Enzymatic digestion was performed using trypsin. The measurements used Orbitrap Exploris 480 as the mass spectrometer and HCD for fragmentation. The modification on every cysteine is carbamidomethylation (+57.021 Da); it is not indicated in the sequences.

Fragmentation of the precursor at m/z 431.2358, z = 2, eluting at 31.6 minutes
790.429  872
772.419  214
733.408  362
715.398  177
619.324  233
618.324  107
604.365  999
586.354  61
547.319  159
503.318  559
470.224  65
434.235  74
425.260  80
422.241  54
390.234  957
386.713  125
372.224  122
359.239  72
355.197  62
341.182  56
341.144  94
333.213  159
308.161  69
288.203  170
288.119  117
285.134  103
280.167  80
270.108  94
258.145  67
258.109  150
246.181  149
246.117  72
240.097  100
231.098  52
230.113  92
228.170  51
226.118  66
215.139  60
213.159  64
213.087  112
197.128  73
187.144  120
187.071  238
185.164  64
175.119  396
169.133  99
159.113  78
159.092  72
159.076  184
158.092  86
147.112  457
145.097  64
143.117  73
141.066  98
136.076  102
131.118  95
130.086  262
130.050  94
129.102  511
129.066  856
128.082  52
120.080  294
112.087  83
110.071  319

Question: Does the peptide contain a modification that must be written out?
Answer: No reportable modification.

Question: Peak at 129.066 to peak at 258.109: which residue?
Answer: The residue mass of glutamate (E) is 129.043, which matches the gap of 129.043.

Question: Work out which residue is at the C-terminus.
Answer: K, that is, lysine.

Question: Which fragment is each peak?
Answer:
147.112: y1 +K
246.181: y2 +V
333.213: y3 +S
390.234: y4 +G
503.318: y5 +I
604.365: y6 +T
733.408: y7 +E
790.429: y8 +G
129.066: b2 +AG
258.109: b3 +E
129.102: y1-H2O
130.086: y1-NH3
228.170: y2-H2O
372.224: y4-H2O
586.354: y6-H2O
715.398: y7-H2O
772.419: y8-H2O
386.713: y8-H2O 2+
240.097: b3-H2O
341.144: b4-H2O
230.113: a3
159.076: int(GE-CO)
187.071: int(GE)
187.144: int(TI-CO)
197.128: int(TI-H2O)
213.087: int(ET-H2O)
215.139: int(TI)
231.098: int(ET)
258.145: int(IGS)
270.108: int(GET-H2O)
288.119: int(GET)

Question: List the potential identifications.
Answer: AGETIGSVK 0.99

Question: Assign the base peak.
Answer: The peak at m/z 604.365 is assigned to y6, which represents the last 6 residues (TIGSVK), charge 1+.

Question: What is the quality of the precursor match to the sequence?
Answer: The expected m/z is 431.2374, making the error -3.8 ppm.

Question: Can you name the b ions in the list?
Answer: b2 and b3.

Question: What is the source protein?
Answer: (rape) hypothetical protein (BnaAnng35040D, A0A078JTB5, Brassica napus), residues 106 to 114; the same sequence is also encoded elsewhere (other genes: 1).